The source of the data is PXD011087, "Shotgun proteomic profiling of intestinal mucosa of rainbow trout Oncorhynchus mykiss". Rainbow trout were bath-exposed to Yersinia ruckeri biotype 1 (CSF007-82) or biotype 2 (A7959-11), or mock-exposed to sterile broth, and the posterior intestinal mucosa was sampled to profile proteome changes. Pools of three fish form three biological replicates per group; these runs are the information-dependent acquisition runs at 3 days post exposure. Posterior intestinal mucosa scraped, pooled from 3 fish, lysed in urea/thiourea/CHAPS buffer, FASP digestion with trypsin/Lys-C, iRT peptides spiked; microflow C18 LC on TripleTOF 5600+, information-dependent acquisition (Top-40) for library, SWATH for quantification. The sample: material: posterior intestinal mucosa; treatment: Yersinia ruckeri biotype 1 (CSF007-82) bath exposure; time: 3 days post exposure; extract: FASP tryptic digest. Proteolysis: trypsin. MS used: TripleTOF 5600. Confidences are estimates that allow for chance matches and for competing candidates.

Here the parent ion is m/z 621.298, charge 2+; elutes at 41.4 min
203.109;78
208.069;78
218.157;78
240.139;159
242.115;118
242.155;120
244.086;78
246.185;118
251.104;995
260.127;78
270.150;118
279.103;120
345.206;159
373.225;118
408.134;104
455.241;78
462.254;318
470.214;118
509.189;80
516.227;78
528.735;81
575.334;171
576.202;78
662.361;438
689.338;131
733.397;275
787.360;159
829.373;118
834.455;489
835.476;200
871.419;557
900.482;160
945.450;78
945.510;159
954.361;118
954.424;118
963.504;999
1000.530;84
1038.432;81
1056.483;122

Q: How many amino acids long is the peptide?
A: Its length is 11 residues.

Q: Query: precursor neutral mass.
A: From (m/z − 1.00728) × 2 we get 1240.581 Da.

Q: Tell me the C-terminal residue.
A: K, lysine.

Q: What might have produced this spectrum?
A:
#1 DYETASLSEVK (99%)

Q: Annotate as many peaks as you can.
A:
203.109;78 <?>
208.069;78 <?>
218.157;78 <?>
240.139;159 <?>
242.115;118 <?>
242.155;120 <?>
244.086;78 <?>
246.185;118 <y2>
251.104;995 <a2>
260.127;78 <?>
270.150;118 <?>
279.103;120 <b2>
345.206;159 <?>
373.225;118 <?>
408.134;104 <b3>
455.241;78 <?>
462.254;318 <y4>
470.214;118 <?>
509.189;80 <b4>
516.227;78 <?>
528.735;81 <?>
575.334;171 <y5>
576.202;78 <?>
662.361;438 <y6>
689.338;131 <?>
733.397;275 <y7>
787.360;159 <?>
829.373;118 <?>
834.455;489 <y8>
835.476;200 <?>
871.419;557 <?>
900.482;160 <?>
945.450;78 <?>
945.510;159 <?>
954.361;118 <?>
954.424;118 <?>
963.504;999 <y9>
1000.530;84 <?>
1038.432;81 <?>
1056.483;122 <?>

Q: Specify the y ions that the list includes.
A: y2, y4, y5, y6, y7, y8 and y9.

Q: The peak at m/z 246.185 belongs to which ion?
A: Assignment for m/z 246.185: y2, i.e. the last 2 residues (VK), charge 1+.

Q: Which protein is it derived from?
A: Alpha-actinin-4 (GSONMT00028424001, A0A060WKF1), residues 497 to 507 (shared; other genes: 12).